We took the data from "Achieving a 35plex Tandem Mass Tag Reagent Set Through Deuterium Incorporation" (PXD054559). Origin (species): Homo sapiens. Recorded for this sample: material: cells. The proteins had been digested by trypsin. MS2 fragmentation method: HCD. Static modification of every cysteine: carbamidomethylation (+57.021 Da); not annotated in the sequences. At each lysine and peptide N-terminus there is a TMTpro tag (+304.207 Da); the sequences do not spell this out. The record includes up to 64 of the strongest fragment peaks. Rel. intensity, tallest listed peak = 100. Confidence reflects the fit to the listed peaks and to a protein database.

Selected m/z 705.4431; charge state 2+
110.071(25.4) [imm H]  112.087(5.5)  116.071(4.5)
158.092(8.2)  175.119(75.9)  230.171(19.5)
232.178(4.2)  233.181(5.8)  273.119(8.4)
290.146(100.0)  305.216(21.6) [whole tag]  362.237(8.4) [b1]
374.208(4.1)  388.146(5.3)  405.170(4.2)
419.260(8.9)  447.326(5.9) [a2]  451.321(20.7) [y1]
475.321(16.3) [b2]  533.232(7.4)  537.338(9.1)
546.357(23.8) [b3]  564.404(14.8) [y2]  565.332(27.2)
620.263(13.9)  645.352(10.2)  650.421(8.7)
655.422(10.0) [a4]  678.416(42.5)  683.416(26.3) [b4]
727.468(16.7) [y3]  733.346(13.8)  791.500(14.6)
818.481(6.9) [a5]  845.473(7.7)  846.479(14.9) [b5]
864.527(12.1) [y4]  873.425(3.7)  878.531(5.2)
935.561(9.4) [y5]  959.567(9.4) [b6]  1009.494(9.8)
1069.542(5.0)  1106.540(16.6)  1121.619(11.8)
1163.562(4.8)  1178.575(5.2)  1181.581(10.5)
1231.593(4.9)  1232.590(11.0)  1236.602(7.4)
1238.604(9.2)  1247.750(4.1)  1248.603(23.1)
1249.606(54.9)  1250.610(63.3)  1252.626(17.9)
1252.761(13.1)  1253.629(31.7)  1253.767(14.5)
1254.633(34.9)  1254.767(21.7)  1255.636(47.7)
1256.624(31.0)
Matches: {"GLAHYLK": "99%"}
Modifications: only the fixed ones; Molecular formula: C54[13C]14H110N12[15N]4O15; Theoretical neutral mass: 1408.8688 Da; Matched intensity: 22%; Cleavages seen: 6 of 6; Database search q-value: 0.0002; From protein: Transcription elongation factor A protein-like 4 (TCEAL4, Q96EI5); Location: 133-139; Organism: Homo sapiens; Observed mass: 1408.872 Da